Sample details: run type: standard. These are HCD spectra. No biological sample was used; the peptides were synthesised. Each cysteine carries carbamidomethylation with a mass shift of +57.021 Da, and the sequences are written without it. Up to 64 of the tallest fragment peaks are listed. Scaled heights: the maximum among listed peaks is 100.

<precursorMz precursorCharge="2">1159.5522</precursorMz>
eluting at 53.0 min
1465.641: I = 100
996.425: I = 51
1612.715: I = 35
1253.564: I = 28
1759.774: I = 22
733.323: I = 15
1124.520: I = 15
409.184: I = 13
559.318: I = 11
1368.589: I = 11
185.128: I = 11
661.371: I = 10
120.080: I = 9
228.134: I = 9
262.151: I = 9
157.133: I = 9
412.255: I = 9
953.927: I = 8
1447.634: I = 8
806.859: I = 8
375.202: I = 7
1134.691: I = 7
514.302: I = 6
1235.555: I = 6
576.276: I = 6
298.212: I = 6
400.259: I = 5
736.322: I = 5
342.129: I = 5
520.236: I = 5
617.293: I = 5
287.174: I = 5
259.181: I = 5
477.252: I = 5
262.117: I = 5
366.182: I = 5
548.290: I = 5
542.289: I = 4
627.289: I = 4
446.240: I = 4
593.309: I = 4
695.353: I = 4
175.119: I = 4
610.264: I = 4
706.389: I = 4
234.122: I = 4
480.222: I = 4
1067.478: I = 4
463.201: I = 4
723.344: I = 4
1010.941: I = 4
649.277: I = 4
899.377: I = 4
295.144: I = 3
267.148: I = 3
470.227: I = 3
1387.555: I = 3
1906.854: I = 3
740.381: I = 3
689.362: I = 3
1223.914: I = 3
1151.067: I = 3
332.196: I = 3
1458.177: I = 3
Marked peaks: imm(F) 120.080 | a2 157.133 | y1 175.119 | b2 185.128 | internal LN 228.134 | internal NF-CO 234.122 | internal NF 262.117 | y2 262.151 | internal FF-CO 267.148 | internal FF 295.144 | b3 298.212 | internal PDE 342.129 | internal LNF 375.202 | internal NFF 409.184 | b4 412.255 | internal PDEK 470.227 | y4 520.236 | b5 559.318 | y10++ 627.289 | y5 649.277 | b6-NH3 689.362 | b6 706.389 | y12++ 733.323 | y13++ 806.859 | y7 899.377 | y15++ 953.927 | y8 996.425 | y16++ 1010.941 | y17++ 1067.478 | y9 1124.520 | y10-H2O 1235.555 | y10 1253.564 | y11 1368.589 | y12-H2O 1447.634 | y12 1465.641 | y13 1612.715 | y14 1759.774 | y15 1906.854
Peptide candidates:
#1 ALLNFFFPDEKPYSEEESR [almost certain, 99%]
Calculated mass: 2317.0903 Da
Matched intensity: 79%
Bond coverage: 15 of 18
Precursor neutral mass: 2317.090 Da
Order taken from the database: A1-L2, Y13-S14